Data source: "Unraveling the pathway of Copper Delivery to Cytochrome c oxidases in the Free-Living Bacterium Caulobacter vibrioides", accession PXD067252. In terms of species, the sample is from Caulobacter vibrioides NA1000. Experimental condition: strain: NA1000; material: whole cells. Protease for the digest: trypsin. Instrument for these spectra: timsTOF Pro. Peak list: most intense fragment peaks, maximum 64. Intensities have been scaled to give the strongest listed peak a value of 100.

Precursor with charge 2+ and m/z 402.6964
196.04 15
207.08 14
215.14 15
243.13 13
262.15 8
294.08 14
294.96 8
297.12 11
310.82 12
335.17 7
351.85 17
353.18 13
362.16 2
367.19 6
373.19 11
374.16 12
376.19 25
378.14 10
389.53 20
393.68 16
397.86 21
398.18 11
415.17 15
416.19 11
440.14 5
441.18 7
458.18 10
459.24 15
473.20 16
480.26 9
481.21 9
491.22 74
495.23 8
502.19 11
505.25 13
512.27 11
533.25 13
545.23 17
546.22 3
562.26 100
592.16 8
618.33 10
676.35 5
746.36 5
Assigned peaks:
ion	m/z
y2 +SR	262.15
y3 +N	376.19
y4 +D	491.22
y5 +A	562.26
y4-18	473.20
y5-17	545.23
First choice: ELADNSR
Estimated probability: 99%
Error: +1.1 ppm
Share of listed intensity explained: 37%
Bonds covered: 4 of 6
Protein match: PAS-containing EAL phosphodiesterase (CCNA_01140, A0A0H3C782)
Order not fixed by the main ion series: E1-L2, S6-R7